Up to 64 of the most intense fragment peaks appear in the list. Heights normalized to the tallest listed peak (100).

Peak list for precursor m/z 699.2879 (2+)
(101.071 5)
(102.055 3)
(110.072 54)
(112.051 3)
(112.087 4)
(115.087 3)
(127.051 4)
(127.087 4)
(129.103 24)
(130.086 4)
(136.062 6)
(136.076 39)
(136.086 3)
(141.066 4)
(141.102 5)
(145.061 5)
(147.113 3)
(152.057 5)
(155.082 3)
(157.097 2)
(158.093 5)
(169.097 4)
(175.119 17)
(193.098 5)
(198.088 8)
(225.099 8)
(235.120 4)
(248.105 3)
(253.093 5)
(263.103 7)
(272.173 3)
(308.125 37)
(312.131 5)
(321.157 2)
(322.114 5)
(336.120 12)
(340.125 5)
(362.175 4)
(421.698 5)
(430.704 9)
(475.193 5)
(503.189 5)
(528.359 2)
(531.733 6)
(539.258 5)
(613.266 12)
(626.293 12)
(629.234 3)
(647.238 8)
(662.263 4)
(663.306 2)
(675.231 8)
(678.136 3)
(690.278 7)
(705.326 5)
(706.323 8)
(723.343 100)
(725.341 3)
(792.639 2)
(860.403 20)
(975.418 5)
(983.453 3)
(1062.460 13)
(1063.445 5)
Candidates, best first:
1. (cam)-DYSDHPSGGSYR, 0.80
2. D(cam)YSDHPSGGSYR, 0.10
Same sequence; the site is what is uncertain.
Measured neutral mass: 1396.561 Da
Labelled peaks under the best match: y7 723.34 | imm(H) 110.07 | imm(Y) 136.08 | a2 308.13 | y8 860.40 | y1 175.12 | y10 1062.46 | y11^2 613.27 | y6 626.29 | b2 336.12 | y8^2 430.70 | int(DH-CO) 225.10 | b5 675.23 | y10^2 531.73 | y5 539.26 | y7-H2O 705.33 | int(SDH) 340.13 | int(DH) 253.09 | int(SDH-H2O) 322.11 | y1-NH3 158.09 | a1 145.06 | int(YSDH) 503.19 | y8-H2O^2 421.70 | int(HP) 235.12 | y7^2 362.18 | imm(R-NH3) 112.09 | y2-NH3 321.16

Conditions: Species listed for the study: Escherichia coli and Homo sapiens. The study presents Orthogonal Organic Phase Separation (OOPS), a method that enriches RNA-binding proteins from the interface of an acid guanidinium-phenol-chloroform extraction, for proteomics. It is applied to human cell lines and E. coli, including UV-crosslinked versus non-crosslinked samples and a cell-cycle arrest model. Recorded for this sample: strain: HEK-293; material: cells; method: Q Exactive, data-dependent HCD, unlabeled. Digestion of the proteins employed trypsin. Method used for fragmentation: HCD.